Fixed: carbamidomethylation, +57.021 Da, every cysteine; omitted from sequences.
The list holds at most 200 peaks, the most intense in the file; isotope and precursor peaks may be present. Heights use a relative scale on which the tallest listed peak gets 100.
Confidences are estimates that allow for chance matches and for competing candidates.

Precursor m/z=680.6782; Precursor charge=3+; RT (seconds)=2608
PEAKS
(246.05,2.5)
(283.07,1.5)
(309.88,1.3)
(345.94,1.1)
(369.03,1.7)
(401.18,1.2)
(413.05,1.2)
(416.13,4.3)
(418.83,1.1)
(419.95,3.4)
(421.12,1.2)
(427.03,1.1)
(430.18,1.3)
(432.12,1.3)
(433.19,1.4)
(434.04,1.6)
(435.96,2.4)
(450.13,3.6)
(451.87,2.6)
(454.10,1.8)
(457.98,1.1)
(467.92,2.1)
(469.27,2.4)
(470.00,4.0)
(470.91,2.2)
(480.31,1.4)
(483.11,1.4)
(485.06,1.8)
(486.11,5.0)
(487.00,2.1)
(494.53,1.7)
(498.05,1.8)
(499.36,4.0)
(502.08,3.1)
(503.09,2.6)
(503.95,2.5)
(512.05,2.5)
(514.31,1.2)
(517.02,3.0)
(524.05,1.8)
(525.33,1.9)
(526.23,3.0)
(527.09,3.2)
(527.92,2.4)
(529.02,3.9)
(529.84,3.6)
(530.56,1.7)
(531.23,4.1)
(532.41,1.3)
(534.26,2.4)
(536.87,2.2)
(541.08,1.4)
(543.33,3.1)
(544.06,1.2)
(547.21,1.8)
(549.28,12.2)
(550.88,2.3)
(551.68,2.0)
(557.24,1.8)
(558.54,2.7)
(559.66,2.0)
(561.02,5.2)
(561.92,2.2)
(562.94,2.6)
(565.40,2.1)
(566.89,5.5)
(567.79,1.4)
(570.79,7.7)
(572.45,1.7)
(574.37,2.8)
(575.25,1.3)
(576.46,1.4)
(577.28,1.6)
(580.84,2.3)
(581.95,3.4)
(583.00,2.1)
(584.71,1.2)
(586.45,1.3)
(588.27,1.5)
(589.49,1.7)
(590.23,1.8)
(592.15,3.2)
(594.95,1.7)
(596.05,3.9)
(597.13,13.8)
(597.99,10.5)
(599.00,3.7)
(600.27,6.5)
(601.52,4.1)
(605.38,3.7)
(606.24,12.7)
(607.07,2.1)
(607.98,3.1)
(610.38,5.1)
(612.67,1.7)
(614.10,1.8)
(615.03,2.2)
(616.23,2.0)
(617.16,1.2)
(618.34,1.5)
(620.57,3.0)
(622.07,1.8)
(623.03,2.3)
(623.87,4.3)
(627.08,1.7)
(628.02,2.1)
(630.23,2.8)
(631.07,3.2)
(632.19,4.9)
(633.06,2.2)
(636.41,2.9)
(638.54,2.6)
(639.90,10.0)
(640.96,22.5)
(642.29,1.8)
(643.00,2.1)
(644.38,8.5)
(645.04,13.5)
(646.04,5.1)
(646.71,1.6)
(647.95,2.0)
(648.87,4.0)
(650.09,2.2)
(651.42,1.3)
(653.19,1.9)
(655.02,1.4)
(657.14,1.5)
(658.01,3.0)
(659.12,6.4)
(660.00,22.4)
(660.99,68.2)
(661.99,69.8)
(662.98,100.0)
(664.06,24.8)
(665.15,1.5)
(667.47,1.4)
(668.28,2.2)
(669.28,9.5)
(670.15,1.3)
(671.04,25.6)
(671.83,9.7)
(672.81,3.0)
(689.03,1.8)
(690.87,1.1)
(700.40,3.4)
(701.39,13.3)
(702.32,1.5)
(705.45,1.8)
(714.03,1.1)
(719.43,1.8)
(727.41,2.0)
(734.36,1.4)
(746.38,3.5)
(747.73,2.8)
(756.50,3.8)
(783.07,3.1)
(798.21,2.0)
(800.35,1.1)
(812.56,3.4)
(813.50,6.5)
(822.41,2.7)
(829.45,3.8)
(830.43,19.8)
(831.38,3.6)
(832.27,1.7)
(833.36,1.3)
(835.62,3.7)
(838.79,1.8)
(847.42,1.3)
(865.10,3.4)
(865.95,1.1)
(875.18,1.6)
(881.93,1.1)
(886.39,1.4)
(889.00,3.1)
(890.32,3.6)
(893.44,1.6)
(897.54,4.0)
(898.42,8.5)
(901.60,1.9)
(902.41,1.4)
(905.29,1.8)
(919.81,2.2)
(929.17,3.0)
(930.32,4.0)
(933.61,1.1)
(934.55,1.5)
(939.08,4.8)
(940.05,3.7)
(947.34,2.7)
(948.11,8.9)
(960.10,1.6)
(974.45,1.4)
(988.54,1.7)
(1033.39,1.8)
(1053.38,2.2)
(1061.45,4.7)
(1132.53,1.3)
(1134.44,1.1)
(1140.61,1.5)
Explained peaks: 700.40 y7; 829.45 y8 +E; 822.41 b8; 1053.38 b10 +AC; 606.24 b12++ +SA; 671.04 b13++ +E; 898.42 b18++; 597.13 b12-H2O++; 661.99 b13-H2O++
Possible peptides:
1. AINSAHVEACSAENGIGLVK: 85%
PTMs: only the fixed ones
Calculated mass: 2039.0106 Da
Mass error: +1.1 ppm
Explained intensity: 15%
Bonds covered: 5 of 19
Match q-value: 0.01
Order taken from the database: A1-E8, A9-C10, S11-A12, N14-L18, V19-K20

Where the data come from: The proteins underwent trypsin digestion. Method used for fragmentation: CID. Fragments were measured at unit resolution, so match them within 0.5 m/z.